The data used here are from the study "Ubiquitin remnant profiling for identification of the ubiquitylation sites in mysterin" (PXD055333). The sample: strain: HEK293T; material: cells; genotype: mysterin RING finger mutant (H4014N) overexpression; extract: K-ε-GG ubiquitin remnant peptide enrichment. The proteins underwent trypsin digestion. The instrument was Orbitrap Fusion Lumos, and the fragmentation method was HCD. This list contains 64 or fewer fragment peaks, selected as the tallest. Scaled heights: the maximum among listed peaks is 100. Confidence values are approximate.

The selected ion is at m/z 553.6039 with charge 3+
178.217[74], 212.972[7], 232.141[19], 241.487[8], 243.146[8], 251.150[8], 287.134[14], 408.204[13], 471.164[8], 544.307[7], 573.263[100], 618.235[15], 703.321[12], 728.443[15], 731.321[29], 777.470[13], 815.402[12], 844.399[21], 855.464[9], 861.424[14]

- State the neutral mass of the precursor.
  1657.790 Da, obtained as 3 × (m/z − 1.00728).

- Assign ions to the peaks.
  {"232.141": "y2+", "573.263": "y5+", "287.134": "y5++", "815.402": "y6+", "408.204": "y6++", "471.164": "b4+", "618.235": "b5+", "731.321": "b6+", "844.399": "b7+", "703.321": "a6+"}

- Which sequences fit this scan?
  #1 HSDMFLLK(+114.04)PEDGR (99%)

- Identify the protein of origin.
  Kelch domain-containing protein 4 (KLHDC4, Q8TBB5), residues 265 to 277.